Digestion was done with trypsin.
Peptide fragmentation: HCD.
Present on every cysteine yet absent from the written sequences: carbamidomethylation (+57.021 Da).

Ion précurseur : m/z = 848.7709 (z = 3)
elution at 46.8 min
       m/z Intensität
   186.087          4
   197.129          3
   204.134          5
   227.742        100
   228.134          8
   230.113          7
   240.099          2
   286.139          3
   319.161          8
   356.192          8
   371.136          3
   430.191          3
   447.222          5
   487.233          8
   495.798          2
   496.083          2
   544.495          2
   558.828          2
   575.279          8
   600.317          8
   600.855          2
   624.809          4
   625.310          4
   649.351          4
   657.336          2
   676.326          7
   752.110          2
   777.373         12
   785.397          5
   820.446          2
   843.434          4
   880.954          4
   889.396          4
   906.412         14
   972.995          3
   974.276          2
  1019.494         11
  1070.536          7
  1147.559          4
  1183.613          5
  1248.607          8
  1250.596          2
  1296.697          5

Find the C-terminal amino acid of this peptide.
Lysine [K].

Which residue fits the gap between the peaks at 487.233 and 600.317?
The match is leucine or isoleucine (L/I): gap 113.084, residue mass 113.084.

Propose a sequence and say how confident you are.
{"VQQMIGQIDGLITQLETTQQN[Deamidated]GK": 0.99}

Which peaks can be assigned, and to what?
186.087 GQ internal; 204.134 y2; 228.134 b2; 230.113 TQ internal; 286.139 IDG internal; 319.161 y3; 356.192 b3; 430.191 y4-NH3; 447.222 y4; 487.233 b4; 575.279 y5; 600.317 b5; 624.809 y11++; 625.310 y11++ isotope; 657.336 b6; 676.326 y6; 777.373 y7; 785.397 b7; 889.396 y8-NH3; 906.412 y8; 972.995 y18++; 1019.494 y9; 1070.536 b10; 1147.559 y10; 1183.613 b11; 1248.607 y11; 1296.697 b12

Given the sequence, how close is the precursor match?
Calculation gives m/z 848.7706, hence an error of +0.3 ppm.